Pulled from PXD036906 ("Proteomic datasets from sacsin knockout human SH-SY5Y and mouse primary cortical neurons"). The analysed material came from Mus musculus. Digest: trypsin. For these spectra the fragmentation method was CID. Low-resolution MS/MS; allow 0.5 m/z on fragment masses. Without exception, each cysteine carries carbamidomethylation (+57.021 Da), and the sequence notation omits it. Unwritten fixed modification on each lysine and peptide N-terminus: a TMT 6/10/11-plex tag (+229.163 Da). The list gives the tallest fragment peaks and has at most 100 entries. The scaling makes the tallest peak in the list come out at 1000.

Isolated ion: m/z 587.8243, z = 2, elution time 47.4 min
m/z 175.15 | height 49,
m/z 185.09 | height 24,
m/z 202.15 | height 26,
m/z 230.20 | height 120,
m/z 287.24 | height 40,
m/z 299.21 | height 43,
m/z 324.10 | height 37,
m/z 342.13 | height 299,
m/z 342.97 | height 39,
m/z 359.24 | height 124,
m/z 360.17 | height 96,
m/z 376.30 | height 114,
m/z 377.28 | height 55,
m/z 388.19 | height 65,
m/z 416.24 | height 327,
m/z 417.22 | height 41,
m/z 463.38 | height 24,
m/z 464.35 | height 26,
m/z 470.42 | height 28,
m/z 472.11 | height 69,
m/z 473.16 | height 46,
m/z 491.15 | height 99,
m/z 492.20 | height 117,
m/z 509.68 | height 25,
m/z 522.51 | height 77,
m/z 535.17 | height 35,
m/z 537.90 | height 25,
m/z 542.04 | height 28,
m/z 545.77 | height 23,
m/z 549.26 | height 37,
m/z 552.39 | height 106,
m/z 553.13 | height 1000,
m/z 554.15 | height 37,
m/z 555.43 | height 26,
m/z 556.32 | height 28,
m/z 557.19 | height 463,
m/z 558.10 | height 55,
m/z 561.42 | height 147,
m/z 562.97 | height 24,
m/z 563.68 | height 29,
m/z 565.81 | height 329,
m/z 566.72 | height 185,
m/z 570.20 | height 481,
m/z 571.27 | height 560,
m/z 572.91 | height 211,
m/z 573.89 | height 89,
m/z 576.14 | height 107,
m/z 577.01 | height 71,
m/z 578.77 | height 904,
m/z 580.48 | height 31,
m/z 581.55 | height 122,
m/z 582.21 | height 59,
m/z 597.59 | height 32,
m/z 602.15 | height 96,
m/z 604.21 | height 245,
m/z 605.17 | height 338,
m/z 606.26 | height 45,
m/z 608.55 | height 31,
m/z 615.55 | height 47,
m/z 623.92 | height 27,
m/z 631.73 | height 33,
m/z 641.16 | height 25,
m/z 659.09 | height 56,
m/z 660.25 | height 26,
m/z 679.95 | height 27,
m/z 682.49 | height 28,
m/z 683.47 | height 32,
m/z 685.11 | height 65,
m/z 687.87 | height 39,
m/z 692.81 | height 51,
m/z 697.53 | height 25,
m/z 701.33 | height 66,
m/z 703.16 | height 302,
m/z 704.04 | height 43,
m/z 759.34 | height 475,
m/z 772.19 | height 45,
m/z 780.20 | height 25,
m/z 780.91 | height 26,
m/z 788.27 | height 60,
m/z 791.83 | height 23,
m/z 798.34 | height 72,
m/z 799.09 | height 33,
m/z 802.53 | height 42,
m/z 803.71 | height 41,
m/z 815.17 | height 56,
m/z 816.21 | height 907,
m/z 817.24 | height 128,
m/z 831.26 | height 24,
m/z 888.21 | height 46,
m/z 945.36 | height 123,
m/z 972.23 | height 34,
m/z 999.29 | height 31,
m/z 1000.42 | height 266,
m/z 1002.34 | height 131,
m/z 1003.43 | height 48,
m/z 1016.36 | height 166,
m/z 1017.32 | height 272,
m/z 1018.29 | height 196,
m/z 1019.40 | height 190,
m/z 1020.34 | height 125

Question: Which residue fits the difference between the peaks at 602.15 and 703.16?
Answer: The distance between the peaks is 101.01, which fits the residue mass of threonine (T), 101.05.

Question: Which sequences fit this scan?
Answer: GEWTLPSR (prob. 99%)

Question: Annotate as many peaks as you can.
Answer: 175.15 is y1, 342.13 is y3-NH3, 359.24 is y3, 388.19 is a2, 416.24 is b2, 417.22 is b2+i, 472.11 is y4, 578.77 is precursor-H2O²⁺, 602.15 is b3, 703.16 is b4, 704.04 is b4+i, 759.34 is y6, 798.34 is b5-H2O, 816.21 is b5, 817.24 is b5+i, 1000.42 is b7